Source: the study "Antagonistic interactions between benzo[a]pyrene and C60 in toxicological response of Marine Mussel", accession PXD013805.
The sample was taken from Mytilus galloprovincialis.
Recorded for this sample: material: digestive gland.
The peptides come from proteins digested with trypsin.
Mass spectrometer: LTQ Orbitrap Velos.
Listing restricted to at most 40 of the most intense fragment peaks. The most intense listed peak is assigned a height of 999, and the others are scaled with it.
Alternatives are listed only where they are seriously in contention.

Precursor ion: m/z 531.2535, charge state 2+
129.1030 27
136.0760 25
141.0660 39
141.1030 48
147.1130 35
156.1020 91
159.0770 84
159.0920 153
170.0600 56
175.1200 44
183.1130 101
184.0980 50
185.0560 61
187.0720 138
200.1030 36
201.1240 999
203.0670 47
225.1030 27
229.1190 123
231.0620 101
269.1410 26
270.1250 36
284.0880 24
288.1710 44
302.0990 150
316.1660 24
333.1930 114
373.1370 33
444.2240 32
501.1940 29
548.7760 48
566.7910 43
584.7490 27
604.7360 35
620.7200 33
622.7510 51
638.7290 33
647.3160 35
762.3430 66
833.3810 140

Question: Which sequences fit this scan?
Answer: DLADDAQWK
Chance of being right: 0.99

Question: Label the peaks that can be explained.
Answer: 129.1030 (y_1-H2O+), 147.1130 (y_1+), 159.0770 (AD-CO internal), 159.0920 (W immonium), 187.0720 (AD internal), 200.1030 (AQ internal), 201.1240 (a_2+), 203.0670 (DD-CO internal), 229.1190 (b_2+), 231.0620 (DD internal), 302.0990 (ADD internal), 316.1660 (y_2-NH3+), 333.1930 (y_2+), 373.1370 (ADDA internal), 444.2240 (y_3-NH3+), 647.3160 (y_5+), 762.3430 (y_6+), 833.3810 (y_7+)

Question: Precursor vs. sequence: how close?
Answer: The computed m/z is 531.2485; the error is therefore +9.3 ppm.

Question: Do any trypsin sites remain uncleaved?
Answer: Zero missed sites.